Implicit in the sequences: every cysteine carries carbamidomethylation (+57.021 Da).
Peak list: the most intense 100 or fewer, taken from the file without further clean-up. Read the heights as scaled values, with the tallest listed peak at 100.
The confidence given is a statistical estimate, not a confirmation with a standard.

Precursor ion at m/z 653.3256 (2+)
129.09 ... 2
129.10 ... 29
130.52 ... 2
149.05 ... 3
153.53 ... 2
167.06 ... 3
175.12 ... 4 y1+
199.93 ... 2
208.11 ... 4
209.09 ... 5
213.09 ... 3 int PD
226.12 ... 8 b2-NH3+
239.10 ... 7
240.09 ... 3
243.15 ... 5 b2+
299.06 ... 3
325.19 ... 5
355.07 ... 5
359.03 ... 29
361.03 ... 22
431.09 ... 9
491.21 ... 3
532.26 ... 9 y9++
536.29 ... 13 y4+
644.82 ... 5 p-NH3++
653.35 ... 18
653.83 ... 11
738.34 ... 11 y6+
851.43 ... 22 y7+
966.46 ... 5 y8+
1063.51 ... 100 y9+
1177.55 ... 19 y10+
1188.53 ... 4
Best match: KNPDISDTPYR (99%)
Mods: none | Mass error: +0.4 ppm | Matched intensity: 55% | Bond coverage: 7 of 10 | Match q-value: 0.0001 | Neutral mass: 1304.637 Da

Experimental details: Species in the dataset: Spodoptera frugiperda and Trichoplusia ni. Conditions of this sample: strain: High Five; material: cells; extract: tryptic peptides, high pH reversed-phase prefractionated; method: MaxQuant Andromeda peak list, HCD FTMS. Peptides were generated by digestion with trypsin. Multiply charged fragments may be listed at their singly charged m/z, since the data were charge-deconvoluted.